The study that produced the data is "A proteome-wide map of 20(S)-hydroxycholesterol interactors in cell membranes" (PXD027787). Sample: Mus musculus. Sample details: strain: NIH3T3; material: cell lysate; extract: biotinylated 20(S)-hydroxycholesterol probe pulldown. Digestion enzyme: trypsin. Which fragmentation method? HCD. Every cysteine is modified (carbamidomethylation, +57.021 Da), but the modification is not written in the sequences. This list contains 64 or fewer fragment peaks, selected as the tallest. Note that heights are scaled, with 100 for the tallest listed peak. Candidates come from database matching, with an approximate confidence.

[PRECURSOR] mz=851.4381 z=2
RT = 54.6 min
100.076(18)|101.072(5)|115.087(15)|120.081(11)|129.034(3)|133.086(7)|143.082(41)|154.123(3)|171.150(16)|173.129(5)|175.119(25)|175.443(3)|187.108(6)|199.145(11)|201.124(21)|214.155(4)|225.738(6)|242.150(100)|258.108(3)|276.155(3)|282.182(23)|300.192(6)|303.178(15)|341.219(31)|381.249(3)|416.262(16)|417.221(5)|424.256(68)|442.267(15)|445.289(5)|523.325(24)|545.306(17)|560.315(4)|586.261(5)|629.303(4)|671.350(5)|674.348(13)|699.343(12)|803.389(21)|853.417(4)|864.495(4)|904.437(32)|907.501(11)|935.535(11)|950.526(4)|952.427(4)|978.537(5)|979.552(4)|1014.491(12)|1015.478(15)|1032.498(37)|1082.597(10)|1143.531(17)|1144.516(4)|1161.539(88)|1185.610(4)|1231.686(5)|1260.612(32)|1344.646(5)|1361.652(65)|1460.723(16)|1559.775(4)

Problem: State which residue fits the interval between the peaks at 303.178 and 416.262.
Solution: A gap of 113.084 fits leucine or isoleucine (L/I), residue mass 113.084.

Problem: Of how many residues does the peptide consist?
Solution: A total of 14 residues.

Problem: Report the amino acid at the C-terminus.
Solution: Residue: arginine (R).

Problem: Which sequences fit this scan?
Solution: (+43.01)-VVVTVEQTEEELQR
Reliability: 0.90
Other candidates: -

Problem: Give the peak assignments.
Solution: 242.150 -> b2 | 1161.539 -> y9 | 424.256 -> b4-H2O | 1361.652 -> y11 | 143.082 -> b1 | 1032.498 -> y8 | 1260.612 -> y10 | 904.437 -> y7 | 341.219 -> b3 | 175.119 -> y1 | 523.325 -> b5-H2O | 282.182 -> internal VVT-H2O | 803.389 -> y6 | 201.124 -> internal VT | 545.306 -> y4 | 1143.531 -> y9-H2O | 416.262 -> y3 | 1460.723 -> y12 | 171.150 -> internal VV-CO | 115.087 -> a1 | 1015.478 -> y8-NH3 | 442.267 -> b4 | 303.178 -> y2 | 674.348 -> y5 | 1014.491 -> y8-H2O | 199.145 -> internal VV | 300.192 -> internal VVT | 173.129 -> internal VT-CO | 101.072 -> immonium Q | 1144.516 -> y9-NH3 | 214.155 -> a2 | 258.108 -> internal EQ